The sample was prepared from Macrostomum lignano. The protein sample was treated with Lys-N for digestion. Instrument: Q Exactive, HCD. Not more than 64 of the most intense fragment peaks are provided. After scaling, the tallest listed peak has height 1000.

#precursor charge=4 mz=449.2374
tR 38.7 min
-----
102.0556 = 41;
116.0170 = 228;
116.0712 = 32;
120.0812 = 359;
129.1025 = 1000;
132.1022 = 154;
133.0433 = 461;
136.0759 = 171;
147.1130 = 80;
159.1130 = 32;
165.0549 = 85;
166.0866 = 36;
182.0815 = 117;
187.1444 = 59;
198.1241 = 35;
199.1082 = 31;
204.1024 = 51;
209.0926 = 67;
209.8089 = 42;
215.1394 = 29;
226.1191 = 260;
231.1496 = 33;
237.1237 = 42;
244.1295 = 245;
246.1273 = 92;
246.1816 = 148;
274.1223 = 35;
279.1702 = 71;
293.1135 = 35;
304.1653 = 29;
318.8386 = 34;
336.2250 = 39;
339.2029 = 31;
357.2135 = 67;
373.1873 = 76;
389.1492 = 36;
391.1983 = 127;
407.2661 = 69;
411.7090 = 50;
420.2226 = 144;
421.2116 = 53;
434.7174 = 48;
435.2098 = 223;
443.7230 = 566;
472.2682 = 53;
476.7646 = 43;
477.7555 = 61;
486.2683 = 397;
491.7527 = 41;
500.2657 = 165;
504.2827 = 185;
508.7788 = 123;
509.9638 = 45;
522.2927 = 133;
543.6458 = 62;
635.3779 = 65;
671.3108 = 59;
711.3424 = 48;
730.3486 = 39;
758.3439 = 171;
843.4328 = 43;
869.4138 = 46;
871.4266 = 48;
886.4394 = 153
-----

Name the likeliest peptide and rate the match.
  KSVDREGNIC(+57.02)IDKFI, 0.99

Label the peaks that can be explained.
| m/z | ion |
|---|---|
| 443.7230 | b8^2 |
| 133.0433 | imm(C(cam)) |
| 120.0812 | imm(F) |
| 435.2098 | b8-17^2 |
| 504.2827 | y4-18 |
| 500.2657 | b9^2 |
| 132.1022 | y1 |
| 886.4394 | b8 |
| 522.2927 | y4 |
| 391.1983 | DKF internal |
| 279.1702 | y2 |
| 407.2661 | y3 |
| 357.2135 | IDK internal |
| 635.3779 | y5 |
| 434.7174 | b8-18^2 |
| 869.4138 | b8-17 |
| 102.0556 | imm(E) |
| 491.7527 | b9-17^2 |
| 389.1492 | C(+57.02)ID internal |
| 198.1241 | b2-18 |
| 199.1082 | b2-17 |

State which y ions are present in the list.
y1, y2, y3, y4 and y5.

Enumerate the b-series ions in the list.
b8 and b9.

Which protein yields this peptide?
Uncharacterized protein (BOX15_Mlig014697g1, A0A267EHS0), residues 75 to 89; number of other genes with the same peptide: 1.